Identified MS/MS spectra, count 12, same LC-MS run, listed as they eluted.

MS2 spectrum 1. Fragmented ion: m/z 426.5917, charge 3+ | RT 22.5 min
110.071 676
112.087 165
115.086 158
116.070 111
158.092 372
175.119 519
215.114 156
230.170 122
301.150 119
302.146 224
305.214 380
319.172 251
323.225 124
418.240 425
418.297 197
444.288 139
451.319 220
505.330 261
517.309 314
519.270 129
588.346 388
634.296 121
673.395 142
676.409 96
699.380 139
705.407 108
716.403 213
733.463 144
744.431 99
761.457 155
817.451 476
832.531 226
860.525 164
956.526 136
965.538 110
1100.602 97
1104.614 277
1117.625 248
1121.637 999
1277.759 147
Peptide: [+304.2071]-RTQAVVSGR
Assignment confidence: very high
Bond coverage: 7 of 8; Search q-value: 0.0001; Protein's organism: Mus musculus
Explained peaks: 112.087 Imm-R-NH3 | 158.092 y1-NH3+ | 175.119 y1+ | 215.114 y2-NH3+ | 301.150 internal TQA | 302.146 y3-NH3+ | 305.214 whole tag | 319.172 y3+ | 418.240 y4+ | 517.309 y5+ | 588.346 y6+ | 673.395 b3-NH3+ | 699.380 y7-NH3+ | 716.403 y7+ | 733.463 a4+ | 744.431 b4-NH3+ | 761.457 b4+ | 817.451 y8+ | 832.531 a5+ | 860.525 b5+ | 1277.759 parent+

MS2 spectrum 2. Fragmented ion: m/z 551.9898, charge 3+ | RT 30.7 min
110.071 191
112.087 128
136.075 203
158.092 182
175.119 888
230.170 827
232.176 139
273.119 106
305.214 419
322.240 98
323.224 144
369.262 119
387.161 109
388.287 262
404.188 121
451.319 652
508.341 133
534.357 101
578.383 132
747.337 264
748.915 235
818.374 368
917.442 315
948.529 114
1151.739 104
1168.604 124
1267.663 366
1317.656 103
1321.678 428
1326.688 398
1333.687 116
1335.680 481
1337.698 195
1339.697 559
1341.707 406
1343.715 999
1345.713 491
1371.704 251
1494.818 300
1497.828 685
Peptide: [+304.2071]-K[+304.2071]VAGGGTAGGDR
Assignment confidence: high
Bond coverage: 5 of 11; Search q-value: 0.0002
Explained peaks: 112.087 Imm-R-NH3 | 158.092 y1-NH3+ | 175.119 y1+ | 273.119 y2-NH3+ | 305.214 whole tag | 369.262 b1++ | 387.161 y4-NH3+ | 404.188 y4+ | 747.337 y9+ | 818.374 y10+ | 917.442 y11+

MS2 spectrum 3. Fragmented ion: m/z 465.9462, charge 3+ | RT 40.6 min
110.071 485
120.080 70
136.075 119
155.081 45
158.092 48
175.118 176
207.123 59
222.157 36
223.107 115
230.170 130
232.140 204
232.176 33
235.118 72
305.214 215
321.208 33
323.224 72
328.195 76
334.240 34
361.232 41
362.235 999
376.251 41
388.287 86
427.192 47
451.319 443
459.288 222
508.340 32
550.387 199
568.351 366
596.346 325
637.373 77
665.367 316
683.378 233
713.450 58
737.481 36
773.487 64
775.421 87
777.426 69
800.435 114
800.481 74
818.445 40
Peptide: [+304.2071]-GPHSYVK[+304.2071]
Assignment confidence: very high
Bond coverage: 6 of 6; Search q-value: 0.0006; Protein's organism: Mus musculus
Explained peaks: 110.071 Imm-H | 136.075 Imm-Y | 207.123 internal PH-CO | 235.118 internal PH | 305.214 whole tag | 334.240 a1+ | 362.235 b1+ | 451.319 y1+ | 459.288 b2+ | 550.387 y2+ | 568.351 a3+ | 596.346 b3+ | 665.367 b4-H2O+ | 683.378 b4+ | 713.450 y3+ | 800.481 y4+

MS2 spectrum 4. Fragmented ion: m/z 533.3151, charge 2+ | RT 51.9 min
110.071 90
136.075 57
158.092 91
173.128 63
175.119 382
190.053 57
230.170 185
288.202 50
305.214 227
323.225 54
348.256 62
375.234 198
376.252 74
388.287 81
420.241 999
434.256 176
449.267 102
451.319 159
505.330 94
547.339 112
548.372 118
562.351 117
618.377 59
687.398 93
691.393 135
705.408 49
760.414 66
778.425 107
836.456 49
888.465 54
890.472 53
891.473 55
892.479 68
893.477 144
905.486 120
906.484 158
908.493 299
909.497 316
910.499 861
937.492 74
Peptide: [+304.2071]-GSIESLR
Assignment confidence: very high
Bond coverage: 5 of 6; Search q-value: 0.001; Protein's organism: Mus musculus
Explained peaks: 158.092 y1-NH3+ | 175.119 y1+ | 288.202 y2+ | 305.214 whole tag | 375.234 y3+ | 449.267 b2+ | 562.351 b3+ | 691.393 b4+ | 760.414 b5-H2O+ | 778.425 b5+

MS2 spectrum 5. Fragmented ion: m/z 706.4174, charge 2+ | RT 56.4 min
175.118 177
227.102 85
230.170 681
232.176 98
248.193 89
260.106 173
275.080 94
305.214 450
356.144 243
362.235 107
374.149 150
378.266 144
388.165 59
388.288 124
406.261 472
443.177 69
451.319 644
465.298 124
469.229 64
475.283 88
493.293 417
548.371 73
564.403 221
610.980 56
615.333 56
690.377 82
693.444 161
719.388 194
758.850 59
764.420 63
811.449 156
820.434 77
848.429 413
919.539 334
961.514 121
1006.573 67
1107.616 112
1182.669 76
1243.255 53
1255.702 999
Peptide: [+304.2071]-TSPEELK[+304.2071]
Assignment confidence: very high
Bond coverage: 5 of 6; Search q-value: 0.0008
Explained peaks: 227.102 internal PE | 305.214 whole tag | 356.144 internal PEE | 378.266 a1+ | 406.261 b1+ | 443.177 internal SPEE | 451.319 y1+ | 465.298 a2+ | 469.229 internal PEEL | 475.283 b2-H2O+ | 493.293 b2+ | 564.403 y2+ | 693.444 y3+ | 719.388 b4+ | 820.434 a5+ | 848.429 b5+ | 919.539 y5+ | 961.514 b6+ | 1006.573 y6+

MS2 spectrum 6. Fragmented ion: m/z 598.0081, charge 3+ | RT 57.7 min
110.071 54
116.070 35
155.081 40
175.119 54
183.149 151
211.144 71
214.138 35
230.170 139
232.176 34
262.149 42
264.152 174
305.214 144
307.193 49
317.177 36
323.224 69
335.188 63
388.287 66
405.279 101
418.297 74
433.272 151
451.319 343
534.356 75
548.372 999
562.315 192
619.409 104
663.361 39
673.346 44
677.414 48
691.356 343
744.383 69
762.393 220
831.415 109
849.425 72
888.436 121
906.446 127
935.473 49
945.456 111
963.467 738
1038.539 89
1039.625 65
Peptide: [+304.2071]-QEEASGGPLAPK[+304.2071]
Assignment confidence: very high
Bond coverage: 10 of 11; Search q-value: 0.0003; Protein's organism: Mus musculus
Explained peaks: 155.081 internal GP | 183.149 internal PL-CO | 211.144 internal PL | 305.214 whole tag | 405.279 a1+ | 433.272 b1+ | 451.319 y1+ | 548.372 y2+ | 562.315 b2+ | 619.409 y3+ | 663.361 a3+ | 673.346 b3-H2O+ | 691.356 b3+ | 744.383 b4-H2O+ | 762.393 b4+ | 831.415 b5-H2O+ | 849.425 b5+ | 888.436 b6-H2O+ | 906.446 b6+ | 935.473 a7+ | 945.456 b7-H2O+ | 963.467 b7+

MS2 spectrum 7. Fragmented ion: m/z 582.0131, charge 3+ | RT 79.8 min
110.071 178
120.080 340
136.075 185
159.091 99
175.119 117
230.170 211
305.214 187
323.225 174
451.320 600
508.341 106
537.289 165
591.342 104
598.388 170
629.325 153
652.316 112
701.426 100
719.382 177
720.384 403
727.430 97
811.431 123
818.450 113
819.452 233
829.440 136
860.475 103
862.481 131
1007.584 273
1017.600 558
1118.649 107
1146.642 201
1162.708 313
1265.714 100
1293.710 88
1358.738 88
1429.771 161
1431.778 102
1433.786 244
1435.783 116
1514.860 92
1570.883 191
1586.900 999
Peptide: [+304.2071]-RLGSLADEFK[+304.2071]
Assignment confidence: high
Bond coverage: 3 of 9; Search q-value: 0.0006; Protein's organism: Mus musculus
Explained peaks: 120.080 Imm-F | 305.214 whole tag | 451.320 y1+ | 598.388 y2+ | 701.426 b4-NH3+ | 727.430 y3+ | 1017.600 b7+ | 1118.649 a8+ | 1146.642 b8+ | 1265.714 y9-H2O+ | 1293.710 b9+

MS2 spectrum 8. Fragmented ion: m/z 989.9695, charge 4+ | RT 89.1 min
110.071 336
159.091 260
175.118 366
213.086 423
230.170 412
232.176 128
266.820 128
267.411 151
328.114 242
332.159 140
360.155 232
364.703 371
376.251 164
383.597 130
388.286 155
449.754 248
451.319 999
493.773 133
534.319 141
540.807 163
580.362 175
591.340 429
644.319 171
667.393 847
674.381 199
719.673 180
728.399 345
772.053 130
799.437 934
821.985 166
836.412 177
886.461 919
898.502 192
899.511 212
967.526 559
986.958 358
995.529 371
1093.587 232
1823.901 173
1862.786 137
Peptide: [+304.2071]-ASAGHAVSITQDDGGADDWETDPDFVNDVSEK[+304.2071]
Assignment confidence: high
Bond coverage: 12 of 31; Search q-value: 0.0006; Protein's organism: Mus musculus
Explained peaks: 110.071 Imm-H | 159.091 Imm-W | 213.086 internal DP | 328.114 internal DPD | 360.155 internal PDF | 364.703 b5++ | 376.251 b1+ | 449.754 b7++ | 451.319 y1+ | 534.319 b3+ | 540.807 b9-H2O++ | 580.362 y2+ | 591.340 b4+ | 667.393 y3+ | 728.399 b5+ | 799.437 b6+ | 836.412 b15++ | 898.502 b7+ | 899.511 b7+ iso1 | 967.526 b8-H2O+ | 986.958 b18++ | 995.529 y6+

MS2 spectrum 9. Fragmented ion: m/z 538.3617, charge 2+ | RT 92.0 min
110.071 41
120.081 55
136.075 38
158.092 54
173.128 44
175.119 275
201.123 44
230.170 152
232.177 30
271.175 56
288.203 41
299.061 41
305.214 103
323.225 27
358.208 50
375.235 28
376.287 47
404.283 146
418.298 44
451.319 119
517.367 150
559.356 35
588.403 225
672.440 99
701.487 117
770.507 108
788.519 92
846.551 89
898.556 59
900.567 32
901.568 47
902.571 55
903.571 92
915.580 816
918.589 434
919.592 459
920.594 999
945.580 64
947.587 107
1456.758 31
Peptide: [+304.2071]-VLALSLR
Assignment confidence: very high
Bond coverage: 6 of 6; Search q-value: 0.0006
Explained peaks: 158.092 y1-NH3+ | 175.119 y1+ | 271.175 y2-NH3+ | 288.203 y2+ | 305.214 whole tag | 358.208 y3-NH3+ | 375.235 y3+ | 376.287 a1+ | 404.283 b1+ | 517.367 b2+ | 559.356 y5+ | 588.403 b3+ | 672.440 y6+ | 701.487 b4+ | 770.507 b5-H2O+ | 788.519 b5+

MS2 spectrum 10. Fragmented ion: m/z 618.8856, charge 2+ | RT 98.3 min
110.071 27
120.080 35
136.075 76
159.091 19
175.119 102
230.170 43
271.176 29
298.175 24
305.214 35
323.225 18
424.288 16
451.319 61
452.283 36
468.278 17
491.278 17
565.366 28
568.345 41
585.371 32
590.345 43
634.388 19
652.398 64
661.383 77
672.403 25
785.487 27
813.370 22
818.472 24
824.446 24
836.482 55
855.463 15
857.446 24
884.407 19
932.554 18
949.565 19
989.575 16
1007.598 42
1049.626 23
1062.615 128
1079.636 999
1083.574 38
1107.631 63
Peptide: [+304.2071]-FLSPSILR
Assignment confidence: very high
Bond coverage: 6 of 7; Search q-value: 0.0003; Protein's organism: Mus musculus
Explained peaks: 120.080 Imm-F | 175.119 y1+ | 271.176 y2-NH3+ | 298.175 internal LSP | 305.214 whole tag | 424.288 a1+ | 452.283 b1+ | 565.366 b2+ | 568.345 y5-NH3+ | 585.371 y5+ | 634.388 b3-H2O+ | 652.398 b3+ | 672.403 y6+ | 785.487 y7+ | 818.472 b5-H2O+ | 836.482 b5+ | 949.565 b6+

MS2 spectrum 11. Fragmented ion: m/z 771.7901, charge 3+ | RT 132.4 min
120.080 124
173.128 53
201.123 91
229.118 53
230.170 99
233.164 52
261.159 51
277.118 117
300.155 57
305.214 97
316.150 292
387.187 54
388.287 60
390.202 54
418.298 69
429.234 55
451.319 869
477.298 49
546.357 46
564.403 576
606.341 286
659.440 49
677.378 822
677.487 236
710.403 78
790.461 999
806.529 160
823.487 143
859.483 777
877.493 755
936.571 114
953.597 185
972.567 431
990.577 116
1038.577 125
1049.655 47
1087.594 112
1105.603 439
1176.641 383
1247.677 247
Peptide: [+304.2071]-TAEALSLDAALFELIK[+304.2071]
Assignment confidence: very high
Bond coverage: 14 of 15; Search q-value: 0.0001; Protein's organism: Mus musculus
Explained peaks: 120.080 Imm-F | 173.128 internal LS-CO | 201.123 internal LS | 229.118 internal LD | 233.164 internal LF-CO | 261.159 internal LF | 277.118 internal FE | 300.155 internal LDA | 305.214 whole tag | 316.150 internal SLD | 387.187 internal SLDA | 390.202 internal LFE | 429.234 internal LSLD | 451.319 y1+ | 477.298 b2+ | 564.403 y2+ | 606.341 b3+ | 677.378 b4+ | 677.487 y3+ | 790.461 b5+ | 806.529 y4+ | 859.483 b6-H2O+ | 877.493 b6+ | 936.571 y5-NH3+ | 953.597 y5+ | 972.567 b7-H2O+ | 990.577 b7+ | 1049.655 y6-NH3+ | 1087.594 b8-H2O+ | 1105.603 b8+ | 1176.641 b9+ | 1247.677 b10+

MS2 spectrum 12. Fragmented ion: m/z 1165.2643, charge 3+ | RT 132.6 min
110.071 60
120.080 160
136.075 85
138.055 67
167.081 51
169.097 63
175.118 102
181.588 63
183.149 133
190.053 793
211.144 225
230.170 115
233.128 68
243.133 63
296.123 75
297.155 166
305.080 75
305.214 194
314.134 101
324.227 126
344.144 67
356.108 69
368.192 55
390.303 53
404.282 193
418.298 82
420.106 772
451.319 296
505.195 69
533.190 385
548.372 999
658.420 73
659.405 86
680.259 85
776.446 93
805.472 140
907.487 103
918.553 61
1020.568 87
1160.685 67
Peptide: [+42.0106]-M[+15.9949]DDLFPLIFPSEPAQASGPYVEIIEQPK[+304.2071]
Assignment confidence: high
Bond coverage: 10 of 27; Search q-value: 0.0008; Protein's organism: Mus musculus
Explained peaks: 120.080 Imm-F | 136.075 Imm-Y | 169.097 internal PA | 183.149 internal PL-CO | 190.053 b1+ | 211.144 internal PL | 243.133 internal EI | 296.123 internal PSE-H2O | 297.155 internal PAQ | 305.080 b2+ | 305.214 whole tag | 314.134 internal PSE | 324.227 internal PLI | 344.144 internal DDL | 356.108 b3-CH4SO+ | 368.192 internal PAQA | 420.106 b3+ | 451.319 y1+ | 505.195 a4+ | 533.190 b4+ | 548.372 y2+ | 658.420 y3-H2O+ | 659.405 y3-NH3+ | 680.259 b5+ | 805.472 y4+ | 918.553 y5+ | 1160.685 y7+

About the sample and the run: The sample analysed here came from Mus musculus. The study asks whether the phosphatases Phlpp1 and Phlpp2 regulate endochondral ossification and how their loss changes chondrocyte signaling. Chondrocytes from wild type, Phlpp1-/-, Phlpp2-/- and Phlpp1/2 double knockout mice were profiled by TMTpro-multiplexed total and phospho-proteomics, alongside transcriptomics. Sample conditions: material: chondrocytes; extract: total protein (unenriched); fraction: 10. Peptides were generated by digestion with trypsin. These spectra were measured on Orbitrap Fusion Lumos.